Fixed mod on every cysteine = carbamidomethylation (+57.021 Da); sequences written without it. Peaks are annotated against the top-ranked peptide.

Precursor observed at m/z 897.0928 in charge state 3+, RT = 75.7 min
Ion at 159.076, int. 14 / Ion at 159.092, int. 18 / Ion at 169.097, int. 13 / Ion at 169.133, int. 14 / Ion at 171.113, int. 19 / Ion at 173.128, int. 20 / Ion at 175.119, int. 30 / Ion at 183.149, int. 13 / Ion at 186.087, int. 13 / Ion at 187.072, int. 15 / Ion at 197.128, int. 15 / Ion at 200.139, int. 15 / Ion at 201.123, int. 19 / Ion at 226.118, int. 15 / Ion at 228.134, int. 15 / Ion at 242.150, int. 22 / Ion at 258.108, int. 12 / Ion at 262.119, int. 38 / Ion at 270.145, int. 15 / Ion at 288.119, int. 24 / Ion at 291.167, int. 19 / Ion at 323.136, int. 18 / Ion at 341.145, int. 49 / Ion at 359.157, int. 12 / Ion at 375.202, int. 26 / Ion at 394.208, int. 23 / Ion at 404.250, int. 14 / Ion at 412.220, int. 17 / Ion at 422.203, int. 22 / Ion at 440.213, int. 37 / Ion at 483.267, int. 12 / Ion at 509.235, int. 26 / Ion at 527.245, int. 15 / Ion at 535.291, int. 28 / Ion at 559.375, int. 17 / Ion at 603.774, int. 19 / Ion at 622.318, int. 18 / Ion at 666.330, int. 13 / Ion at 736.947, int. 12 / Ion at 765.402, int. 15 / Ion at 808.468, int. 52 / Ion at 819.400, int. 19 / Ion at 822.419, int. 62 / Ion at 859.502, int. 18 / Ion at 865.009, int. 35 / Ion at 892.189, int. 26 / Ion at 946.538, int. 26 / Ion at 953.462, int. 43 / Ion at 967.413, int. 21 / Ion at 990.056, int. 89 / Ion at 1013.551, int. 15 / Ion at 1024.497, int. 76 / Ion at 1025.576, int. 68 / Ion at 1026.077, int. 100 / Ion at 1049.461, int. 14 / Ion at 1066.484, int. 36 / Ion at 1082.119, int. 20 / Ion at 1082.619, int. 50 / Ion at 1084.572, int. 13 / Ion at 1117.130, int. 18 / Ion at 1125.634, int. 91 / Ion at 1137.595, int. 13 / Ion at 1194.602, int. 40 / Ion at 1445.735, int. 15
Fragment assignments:
291.17	y3 +GSK
404.25	y4 +L
535.29	y5 +M
765.40	y7 +MV
822.42	y8 +G
953.46	y9 +M
1024.50	y10 +A
1137.60	y11 +I
1194.60	y12 +G
262.12	b2 +FN
375.20	b3 +L
666.33	b5 +YQ
967.41	b8 +DDA
1066.48	b9 +V
1049.46	b9-NH3
242.15	int(AGI)
258.11	int(GEA)
288.12	int(TGE)
359.16	int(TGEA)
Potential peptides:
1) FNLYQDDAVTGEAAGIAMGMVMLGSK, probability 0.99
Modified residues: none; Formula: C116H185N29O38S3; Mass error: -1.2 ppm; Explained intensity: 31%; Cleavages seen: 14 of 25; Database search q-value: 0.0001; Protein: 26S proteasome non-ATPase regulatory subunit 1 (Rpn2, Q9V3P6); Protein positions: 514-539; Organism: Drosophila melanogaster; Neutral mass: 2688.257 Da

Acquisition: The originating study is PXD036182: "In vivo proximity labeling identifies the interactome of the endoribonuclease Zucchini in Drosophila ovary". Source species: Drosophila melanogaster. Experimental condition: material: ovary; genotype: transgenic Zucchini-TurboID; treatment: bait: Zucchini-TurboID; extract: streptavidin-enriched biotinylated peptides. Enzymatic digestion was performed using trypsin. Instrument = Orbitrap Eclipse; fragmentation = HCD.